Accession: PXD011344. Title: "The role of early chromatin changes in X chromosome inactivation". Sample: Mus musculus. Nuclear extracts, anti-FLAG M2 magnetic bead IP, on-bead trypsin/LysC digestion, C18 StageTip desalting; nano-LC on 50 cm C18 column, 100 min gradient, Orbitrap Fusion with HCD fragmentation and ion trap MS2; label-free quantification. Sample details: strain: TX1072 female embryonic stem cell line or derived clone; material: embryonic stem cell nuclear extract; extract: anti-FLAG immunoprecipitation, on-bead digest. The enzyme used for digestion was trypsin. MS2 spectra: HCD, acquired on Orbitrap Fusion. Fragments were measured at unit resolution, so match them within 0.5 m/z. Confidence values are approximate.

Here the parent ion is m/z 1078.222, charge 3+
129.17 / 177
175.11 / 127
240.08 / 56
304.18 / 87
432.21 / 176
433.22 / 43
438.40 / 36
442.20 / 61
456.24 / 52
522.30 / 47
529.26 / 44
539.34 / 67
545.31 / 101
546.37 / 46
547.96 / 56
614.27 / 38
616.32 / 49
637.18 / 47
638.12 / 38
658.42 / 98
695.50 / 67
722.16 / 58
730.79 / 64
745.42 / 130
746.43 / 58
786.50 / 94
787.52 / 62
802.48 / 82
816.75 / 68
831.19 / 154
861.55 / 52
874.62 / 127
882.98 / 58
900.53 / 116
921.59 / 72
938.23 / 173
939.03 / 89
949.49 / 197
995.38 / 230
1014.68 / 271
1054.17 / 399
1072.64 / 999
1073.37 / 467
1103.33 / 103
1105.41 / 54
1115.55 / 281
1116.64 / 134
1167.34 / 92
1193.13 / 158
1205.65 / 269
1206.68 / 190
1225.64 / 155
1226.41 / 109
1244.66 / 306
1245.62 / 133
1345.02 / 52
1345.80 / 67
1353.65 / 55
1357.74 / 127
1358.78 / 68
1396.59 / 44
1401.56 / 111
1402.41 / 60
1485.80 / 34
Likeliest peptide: TRLASSEGFQKPSASLSQLESQNQLLQER
How sure: very high, 99%
Runners-up: nothing close
Calculated monoisotopic mass: 3231.6484 Da; Share of listed intensity explained: 68%; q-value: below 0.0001; From protein: Cingulin (Cgn, P59242); Protein's organism: Mus musculus; Measured neutral mass: 3231.644 Da; Order taken from the database: T1-A4, P12-S13, S15-L16
Fragment annotation:
175.11 y1
304.18 y2
432.21 y3
545.31 y4
658.42 y5
786.50 y6
900.53 y7
1115.55 y9
1244.66 y10
1357.74 y11
1485.80 y12
1014.68 y18++
442.20 b4
529.26 b5
616.32 b6
745.42 b7
802.48 b8
949.49 b9
539.34 b10++
1205.65 b11
695.50 b13++
730.79 b14++
831.19 b16++
874.62 b17++
995.38 b19++
1103.33 b21++
1167.34 b22++
1401.56 b26++
240.08 b2-H2O
921.59 a9
1072.64 p-H2O+++
433.22 y3 isotope
546.37 y4 isotope
746.43 b7 isotope
787.52 y6 isotope
1116.64 y9 isotope
1206.68 b11 isotope
1245.62 y10 isotope
1358.78 y11 isotope